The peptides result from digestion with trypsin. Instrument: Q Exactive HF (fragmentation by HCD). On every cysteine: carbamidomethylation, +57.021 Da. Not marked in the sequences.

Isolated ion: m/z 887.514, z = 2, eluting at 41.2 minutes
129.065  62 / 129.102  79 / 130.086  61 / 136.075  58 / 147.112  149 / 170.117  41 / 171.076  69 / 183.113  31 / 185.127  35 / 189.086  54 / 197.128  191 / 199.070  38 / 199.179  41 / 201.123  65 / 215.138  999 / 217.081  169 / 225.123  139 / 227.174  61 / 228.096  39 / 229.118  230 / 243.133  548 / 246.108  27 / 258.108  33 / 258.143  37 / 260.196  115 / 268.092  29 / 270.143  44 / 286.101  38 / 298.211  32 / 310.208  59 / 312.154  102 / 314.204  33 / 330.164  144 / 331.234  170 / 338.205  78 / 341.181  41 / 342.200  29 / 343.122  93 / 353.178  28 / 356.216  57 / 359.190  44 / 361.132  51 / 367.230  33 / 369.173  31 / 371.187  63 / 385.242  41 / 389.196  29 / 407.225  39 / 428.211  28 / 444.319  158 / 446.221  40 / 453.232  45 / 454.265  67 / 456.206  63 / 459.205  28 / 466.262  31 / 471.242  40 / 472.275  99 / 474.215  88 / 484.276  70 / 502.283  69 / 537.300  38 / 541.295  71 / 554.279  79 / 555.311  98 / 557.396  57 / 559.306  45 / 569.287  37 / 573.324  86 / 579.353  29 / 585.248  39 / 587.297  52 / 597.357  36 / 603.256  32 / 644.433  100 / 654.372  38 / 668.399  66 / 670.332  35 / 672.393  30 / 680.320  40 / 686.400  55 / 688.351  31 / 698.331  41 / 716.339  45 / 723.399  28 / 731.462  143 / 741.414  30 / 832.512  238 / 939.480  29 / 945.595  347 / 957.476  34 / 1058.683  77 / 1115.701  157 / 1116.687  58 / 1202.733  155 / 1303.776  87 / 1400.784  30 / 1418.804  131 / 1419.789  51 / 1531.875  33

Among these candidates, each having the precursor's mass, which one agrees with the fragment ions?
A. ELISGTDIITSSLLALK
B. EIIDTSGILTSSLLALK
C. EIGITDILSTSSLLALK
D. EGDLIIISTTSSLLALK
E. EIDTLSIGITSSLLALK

Candidate B: EIIDTSGILTSSLLALK.

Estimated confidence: 0.99
Annotated peaks: {"215.138": "a2", "243.133": "b2", "945.595": "y9", "832.512": "y8", "229.118": "ID internal", "331.234": "y3", "217.081": "DT internal", "444.319": "y4", "1115.701": "y11", "1202.733": "y12", "147.112": "y1", "330.164": "IDT internal", "731.462": "y7", "225.123": "b2-H2O", "1418.804": "y14", "260.196": "y2", "312.154": "IDT-H2O internal", "644.433": "y6", "1303.776": "y13", "554.279": "b5-H2O", "129.102": "y1-H2O", "338.205": "b3-H2O", "1058.683": "y10", "171.076": "TS-H2O internal", "201.123": "SL internal", "227.174": "II internal", "130.086": "y1-NH3", "356.216": "b3", "557.396": "y5", "189.086": "TS internal", "361.132": "DTSG internal", "716.339": "b7", "453.232": "b4-H2O", "359.190": "TSGI internal", "385.242": "GILT internal", "698.331": "b7-H2O", "199.179": "II-CO internal", "471.242": "b4", "228.096": "TSG-H2O internal", "199.070": "DT-H2O internal", "258.143": "SGI internal", "185.127": "LA internal", "1531.875": "y15", "314.204": "y3-NH3", "298.211": "LLA internal", "688.351": "a7", "183.113": "SL-H2O internal", "1400.784": "y14-H2O", "342.200": "IID internal", "246.108": "TSG internal"}